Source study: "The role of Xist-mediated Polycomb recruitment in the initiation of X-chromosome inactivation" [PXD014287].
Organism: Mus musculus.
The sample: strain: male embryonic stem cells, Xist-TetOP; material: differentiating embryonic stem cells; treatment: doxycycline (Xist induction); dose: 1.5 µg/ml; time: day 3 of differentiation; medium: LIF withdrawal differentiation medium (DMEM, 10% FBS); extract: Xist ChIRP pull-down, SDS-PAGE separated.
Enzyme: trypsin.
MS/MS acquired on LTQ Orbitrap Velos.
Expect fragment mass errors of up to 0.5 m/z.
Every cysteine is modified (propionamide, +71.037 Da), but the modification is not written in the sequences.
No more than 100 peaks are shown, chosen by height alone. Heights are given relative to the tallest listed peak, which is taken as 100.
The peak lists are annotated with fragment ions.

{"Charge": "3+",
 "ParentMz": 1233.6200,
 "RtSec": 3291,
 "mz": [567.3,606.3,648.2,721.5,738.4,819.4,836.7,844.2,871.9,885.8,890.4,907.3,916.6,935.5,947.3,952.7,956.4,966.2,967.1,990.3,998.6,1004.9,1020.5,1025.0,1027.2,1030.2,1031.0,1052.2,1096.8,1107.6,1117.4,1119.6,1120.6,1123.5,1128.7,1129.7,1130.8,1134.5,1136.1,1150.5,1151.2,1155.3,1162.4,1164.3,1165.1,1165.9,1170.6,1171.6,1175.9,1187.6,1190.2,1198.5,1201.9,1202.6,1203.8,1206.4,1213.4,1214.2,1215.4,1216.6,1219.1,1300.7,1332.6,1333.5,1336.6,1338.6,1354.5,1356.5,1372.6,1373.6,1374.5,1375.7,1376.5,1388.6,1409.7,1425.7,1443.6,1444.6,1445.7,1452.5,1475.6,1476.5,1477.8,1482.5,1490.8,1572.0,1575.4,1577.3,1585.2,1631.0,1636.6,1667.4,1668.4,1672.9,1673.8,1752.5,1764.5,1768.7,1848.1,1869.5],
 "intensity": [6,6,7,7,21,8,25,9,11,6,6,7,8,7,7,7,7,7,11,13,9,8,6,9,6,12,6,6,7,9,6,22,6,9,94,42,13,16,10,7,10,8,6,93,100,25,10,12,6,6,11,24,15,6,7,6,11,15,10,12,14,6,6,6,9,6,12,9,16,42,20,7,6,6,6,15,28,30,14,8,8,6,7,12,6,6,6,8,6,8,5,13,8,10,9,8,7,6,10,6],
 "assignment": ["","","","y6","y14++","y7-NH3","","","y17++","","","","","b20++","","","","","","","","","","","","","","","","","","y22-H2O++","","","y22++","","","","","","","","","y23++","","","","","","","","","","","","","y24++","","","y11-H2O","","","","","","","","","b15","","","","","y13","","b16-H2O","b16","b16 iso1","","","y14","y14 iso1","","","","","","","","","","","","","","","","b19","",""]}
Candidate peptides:
1) LASPSGSTSSGLEVVAPEVTSAPVSGPGILDDSATICR 0.90
Precursor error: +0.7 ppm
Intensity explained: 31%
Cleavages seen: 9 of 37
From protein: Transcription intermediary factor 1-beta (Trim28, Q62318)
Position in protein: 592-629
Species: Mus musculus